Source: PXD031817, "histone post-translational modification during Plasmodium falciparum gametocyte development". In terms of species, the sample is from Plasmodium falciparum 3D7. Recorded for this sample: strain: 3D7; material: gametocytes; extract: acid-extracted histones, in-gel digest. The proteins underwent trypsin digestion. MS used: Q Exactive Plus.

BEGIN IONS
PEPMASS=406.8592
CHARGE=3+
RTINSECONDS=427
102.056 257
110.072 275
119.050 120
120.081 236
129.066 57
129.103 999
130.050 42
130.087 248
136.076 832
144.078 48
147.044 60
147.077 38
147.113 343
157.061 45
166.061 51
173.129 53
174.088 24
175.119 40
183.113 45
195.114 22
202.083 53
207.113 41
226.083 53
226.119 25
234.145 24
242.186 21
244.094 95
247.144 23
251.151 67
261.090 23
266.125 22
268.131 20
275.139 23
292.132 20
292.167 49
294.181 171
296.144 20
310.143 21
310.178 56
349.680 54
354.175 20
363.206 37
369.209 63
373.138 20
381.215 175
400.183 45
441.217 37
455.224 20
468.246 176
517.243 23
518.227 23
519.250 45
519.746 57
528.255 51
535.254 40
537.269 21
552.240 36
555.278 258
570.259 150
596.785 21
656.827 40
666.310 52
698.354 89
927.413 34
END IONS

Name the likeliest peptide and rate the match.
YKNEESSSFK
Match probability: 99%
Could also be: nothing close

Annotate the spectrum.
147.113 (y1 +K) | 294.181 (y2 +F) | 381.215 (y3 +S) | 468.246 (y4 +S) | 555.278 (y5 +S) | 927.413 (y8 +NEE) | 528.255 (y9 2+ +K) | 292.167 (b2 +YK) | 535.254 (b4 +NE) | 268.131 (b4 2+) | 129.103 (y1-H2O) | 130.087 (y1-NH3) | 363.206 (y3-H2O) | 537.269 (y5-H2O) | 666.310 (y6-H2O) | 519.250 (y9-H2O 2+) | 519.746 (y9-NH3 2+) | 275.139 (b2-NH3) | 517.243 (b4-H2O) | 518.227 (b4-NH3) | 226.083 (internal NE-H2O) | 244.094 (internal NE) | 373.138 (internal NEE) | 102.056 (Imm-E) | 120.081 (Imm-F) | 136.076 (Imm-Y)